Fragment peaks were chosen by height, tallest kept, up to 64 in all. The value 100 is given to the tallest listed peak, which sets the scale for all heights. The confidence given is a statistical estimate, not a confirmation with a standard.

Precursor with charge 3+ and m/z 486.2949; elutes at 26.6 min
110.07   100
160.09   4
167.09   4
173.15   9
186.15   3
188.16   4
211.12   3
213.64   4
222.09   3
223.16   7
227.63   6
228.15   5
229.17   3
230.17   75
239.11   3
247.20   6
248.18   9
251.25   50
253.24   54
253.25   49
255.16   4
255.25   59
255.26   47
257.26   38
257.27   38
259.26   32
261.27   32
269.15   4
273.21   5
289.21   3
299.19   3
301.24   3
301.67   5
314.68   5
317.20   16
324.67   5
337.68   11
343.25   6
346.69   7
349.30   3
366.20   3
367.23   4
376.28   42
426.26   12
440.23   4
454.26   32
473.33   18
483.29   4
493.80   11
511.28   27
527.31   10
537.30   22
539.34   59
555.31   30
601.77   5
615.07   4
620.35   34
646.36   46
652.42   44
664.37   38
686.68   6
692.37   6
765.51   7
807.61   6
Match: [TMT6plex]-SHTHLIYK[TMT6plex]
Conf.: almost certain, 99%
Molecular formula: C62[13C]8H111N15[15N]2O16
Theoretical neutral mass: 1455.8604 Da
Error: +1.7 ppm
Cleavages seen: 7 of 7
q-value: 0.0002
Protein: Uncharacterized protein (KIW84_058437, A0A9D4X7D9)
Position in protein: 151-158
Organism: Pisum sativum
Neutral mass: 1455.863 Da
Fragment annotation: 110.07 is H immonium, 227.63 is b2^2, 230.17 is intact tag, 269.15 is b3-H2O^2, 289.21 is a1, 317.20 is b1, 337.68 is b4-H2O^2, 346.69 is b4^2, 376.28 is y1, 426.26 is a2, 454.26 is b2, 493.80 is y6-NH3^2, 527.31 is a3, 537.30 is b3-H2O, 539.34 is y2, 555.31 is b3, 652.42 is y3, 664.37 is a4, 692.37 is b4, 765.51 is y4

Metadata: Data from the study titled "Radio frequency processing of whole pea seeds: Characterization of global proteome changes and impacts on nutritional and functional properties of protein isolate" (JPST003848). The sample is from Lathyrus oleraceus subsp. oleraceus. Protease for the digest: trypsin. These spectra were measured on Q Exactive.